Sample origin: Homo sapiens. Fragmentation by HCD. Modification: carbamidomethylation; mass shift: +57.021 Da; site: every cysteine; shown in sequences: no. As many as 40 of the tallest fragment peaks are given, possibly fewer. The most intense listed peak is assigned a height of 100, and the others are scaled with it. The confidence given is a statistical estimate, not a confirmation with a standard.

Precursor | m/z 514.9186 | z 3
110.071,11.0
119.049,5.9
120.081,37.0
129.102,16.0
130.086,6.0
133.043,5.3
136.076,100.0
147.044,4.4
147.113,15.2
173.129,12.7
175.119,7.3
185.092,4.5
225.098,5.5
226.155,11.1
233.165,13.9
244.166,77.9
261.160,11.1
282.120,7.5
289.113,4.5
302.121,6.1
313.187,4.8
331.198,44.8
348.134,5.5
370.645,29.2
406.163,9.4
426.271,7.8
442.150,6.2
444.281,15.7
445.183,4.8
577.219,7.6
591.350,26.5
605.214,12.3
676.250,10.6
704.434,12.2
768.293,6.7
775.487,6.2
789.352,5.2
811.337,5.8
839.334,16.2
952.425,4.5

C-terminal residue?
Lysine (K).

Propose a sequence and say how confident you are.
YGSHCYALFLSPK
Est. probability: 99%

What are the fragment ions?
110.071 immonium H; 120.081 immonium F; 129.102 y1-H2O; 130.086 y1-NH3; 133.043 immonium C(cam); 136.076 immonium Y; 147.113 y1; 185.092 SP internal; 225.098 SH internal; 226.155 y2-H2O; 233.165 LF-CO internal; 244.166 y2; 261.160 LF internal; 282.120 GSH internal; 313.187 y3-H2O; 331.198 y3; 426.271 y4-H2O; 442.150 GSHC internal; 444.281 y4; 445.183 b4; 577.219 a5; 591.350 y5; 605.214 b5; 704.434 y6

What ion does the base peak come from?
m/z 136.076 corresponds to immonium Y, i.e. the immonium ion of tyrosine.

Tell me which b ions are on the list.
b4 and b5.

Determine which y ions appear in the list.
y1, y2, y3, y4, y5 and y6.